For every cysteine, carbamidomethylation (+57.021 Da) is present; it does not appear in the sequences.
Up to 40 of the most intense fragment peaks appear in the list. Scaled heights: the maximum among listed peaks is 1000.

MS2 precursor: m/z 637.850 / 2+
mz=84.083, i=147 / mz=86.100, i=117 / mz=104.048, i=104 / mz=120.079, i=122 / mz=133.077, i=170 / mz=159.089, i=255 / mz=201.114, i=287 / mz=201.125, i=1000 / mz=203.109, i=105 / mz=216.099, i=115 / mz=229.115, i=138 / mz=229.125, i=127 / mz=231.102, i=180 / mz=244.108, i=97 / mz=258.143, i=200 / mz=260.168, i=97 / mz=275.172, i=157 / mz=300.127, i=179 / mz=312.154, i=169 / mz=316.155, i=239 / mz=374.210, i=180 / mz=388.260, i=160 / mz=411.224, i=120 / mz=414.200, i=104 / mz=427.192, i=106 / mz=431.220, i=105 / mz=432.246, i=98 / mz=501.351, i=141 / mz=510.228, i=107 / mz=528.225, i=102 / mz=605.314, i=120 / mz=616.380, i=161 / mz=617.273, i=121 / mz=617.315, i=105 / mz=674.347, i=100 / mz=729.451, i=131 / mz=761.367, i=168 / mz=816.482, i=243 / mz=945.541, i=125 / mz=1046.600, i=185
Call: DITESIDLLQK
Estimated confidence: high, 99%
Modifications: none; Elemental formula: C55H95N13O21; Protein match: Tetraspanin (cd63.S, Q7SY95); Protein positions: 131-141; Protein's organism: Xenopus laevis; Measured neutral mass: 1273.685 Da
Fragment annotation: a2 at 201.125; y7 at 816.482; internal-SID at 316.155; y2-NH3 at 258.143; y9 at 1046.600; internal-TE at 231.102; b3-H2O at 312.154; y5 at 616.380; y3 at 388.260; y2 at 275.172; imm. K-NH3 at 84.083; y4 at 501.351; b2 at 229.115; y6 at 729.451; internal-ID at 229.125; y8 at 945.541; imm. L/I at 86.100; internal-TE-CO at 203.109; internal-ITES at 431.220; b5-H2O at 528.225

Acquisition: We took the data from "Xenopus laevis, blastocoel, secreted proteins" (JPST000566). organism=Xenopus laevis. The protease here was trypsin.